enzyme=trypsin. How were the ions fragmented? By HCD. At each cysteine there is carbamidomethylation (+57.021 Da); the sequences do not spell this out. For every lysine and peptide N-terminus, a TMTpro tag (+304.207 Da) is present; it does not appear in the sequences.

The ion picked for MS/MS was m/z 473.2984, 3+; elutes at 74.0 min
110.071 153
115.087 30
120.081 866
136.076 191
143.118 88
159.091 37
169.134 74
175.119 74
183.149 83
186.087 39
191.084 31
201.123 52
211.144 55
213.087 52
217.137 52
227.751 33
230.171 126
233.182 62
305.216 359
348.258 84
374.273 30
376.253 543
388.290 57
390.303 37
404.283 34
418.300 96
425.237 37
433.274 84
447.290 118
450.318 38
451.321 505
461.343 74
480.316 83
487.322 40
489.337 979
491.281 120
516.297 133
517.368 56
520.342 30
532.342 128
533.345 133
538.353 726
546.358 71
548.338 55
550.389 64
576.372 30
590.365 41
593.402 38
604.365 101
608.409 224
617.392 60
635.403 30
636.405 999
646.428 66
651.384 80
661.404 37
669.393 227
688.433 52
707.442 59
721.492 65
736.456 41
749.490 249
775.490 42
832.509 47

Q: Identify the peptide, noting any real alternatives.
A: ALFLMSK
Posterior probability: 99%

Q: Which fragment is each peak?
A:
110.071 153 none
115.087 30 none
120.081 866 imm. F
136.076 191 none
143.118 88 none
159.091 37 none
169.134 74 none
175.119 74 none
183.149 83 none
186.087 39 none
191.084 31 none
201.123 52 none
211.144 55 none
213.087 52 none
217.137 52 none
227.751 33 none
230.171 126 none
233.182 62 none
305.216 359 tag ion
348.258 84 a1
374.273 30 none
376.253 543 b1
388.290 57 none
390.303 37 none
404.283 34 none
418.300 96 none
425.237 37 none
433.274 84 none
447.290 118 none
450.318 38 none
451.321 505 y1
461.343 74 a2
480.316 83 none
487.322 40 none
489.337 979 b2
491.281 120 none
516.297 133 none
517.368 56 none
520.342 30 y2-H2O
532.342 128 none
533.345 133 none
538.353 726 y2
546.358 71 none
548.338 55 none
550.389 64 none
576.372 30 none
590.365 41 none
593.402 38 none
604.365 101 none
608.409 224 a3
617.392 60 none
635.403 30 none
636.405 999 b3
646.428 66 none
651.384 80 y3-H2O
661.404 37 none
669.393 227 y3
688.433 52 none
707.442 59 none
721.492 65 a4
736.456 41 none
749.490 249 b4
775.490 42 none
832.509 47 none

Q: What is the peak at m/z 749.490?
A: Ion b4 is the peak at m/z 749.490: the first 4 residues (ALFL), charge 1+.

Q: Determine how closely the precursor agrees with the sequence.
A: Theoretical m/z = 473.2959, thus error = +5.2 ppm.